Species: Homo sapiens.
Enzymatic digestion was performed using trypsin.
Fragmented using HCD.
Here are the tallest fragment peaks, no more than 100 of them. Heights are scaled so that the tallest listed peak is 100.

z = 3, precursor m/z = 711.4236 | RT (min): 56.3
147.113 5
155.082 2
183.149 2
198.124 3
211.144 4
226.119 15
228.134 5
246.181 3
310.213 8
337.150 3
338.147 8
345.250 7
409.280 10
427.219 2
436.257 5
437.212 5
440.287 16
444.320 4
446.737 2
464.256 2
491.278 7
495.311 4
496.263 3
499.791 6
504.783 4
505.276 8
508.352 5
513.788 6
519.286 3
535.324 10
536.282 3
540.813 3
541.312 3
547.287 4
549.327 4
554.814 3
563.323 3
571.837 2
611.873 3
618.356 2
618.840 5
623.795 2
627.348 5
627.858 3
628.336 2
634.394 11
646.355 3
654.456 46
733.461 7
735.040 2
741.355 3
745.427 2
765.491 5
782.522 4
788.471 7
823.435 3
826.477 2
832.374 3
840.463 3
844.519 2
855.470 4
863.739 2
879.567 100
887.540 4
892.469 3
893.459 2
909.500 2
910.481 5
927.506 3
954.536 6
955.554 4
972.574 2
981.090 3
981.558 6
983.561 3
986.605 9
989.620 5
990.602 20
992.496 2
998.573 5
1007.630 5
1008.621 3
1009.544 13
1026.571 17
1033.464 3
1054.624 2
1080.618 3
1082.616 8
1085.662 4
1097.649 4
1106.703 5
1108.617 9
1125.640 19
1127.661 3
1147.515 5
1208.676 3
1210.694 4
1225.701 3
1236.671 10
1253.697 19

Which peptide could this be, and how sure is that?
[Carbamyl]-KQELRAASVVQPQPLVVVK
Est. probability: 99%

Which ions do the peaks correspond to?
147.11 = y1 | 183.15 = int(PL-CO) | 198.12 = int(QP-CO) | 211.14 = int(PL) | 226.12 = int(QP) | 228.13 = int(VQ) | 246.18 = y2 | 310.21 = int(PLV) | 345.25 = y3 | 409.28 = int(PLVV) | 436.26 = int(PQPL) | 440.29 = y8²⁺ | 444.32 = y4 | 464.26 = b8²⁺ | 504.78 = b9-H2O²⁺ | 505.28 = b9-NH3²⁺ | 508.35 = int(PLVVV) | 513.79 = b9²⁺ | 535.32 = int(PQPLV) | 554.81 = b10-NH3²⁺ | 563.32 = b10²⁺ | 618.84 = b11-NH3²⁺ | 627.35 = b11²⁺ | 634.39 = int(PQPLVV) | 654.46 = y6 | 765.49 = y7-NH3 | 782.52 = y7 | 823.44 = b7-NH3 | 840.46 = b7 | 879.57 = y8 | 909.50 = b8-H2O | 910.48 = b8-NH3 | 927.51 = b8 | 972.57 = y18-NH3²⁺ | 981.09 = y18²⁺ | 990.60 = y9-NH3 | 998.57 = a9 | 1007.63 = y9 | 1009.54 = b9-NH3 | 1026.57 = b9 | 1097.65 = a10 | 1106.70 = y10 | 1108.62 = b10-NH3 | 1125.64 = b10 | 1225.70 = a11 | 1236.67 = b11-NH3 | 1253.70 = b11

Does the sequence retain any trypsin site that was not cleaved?
Total missed: 2 (after K1 and R5).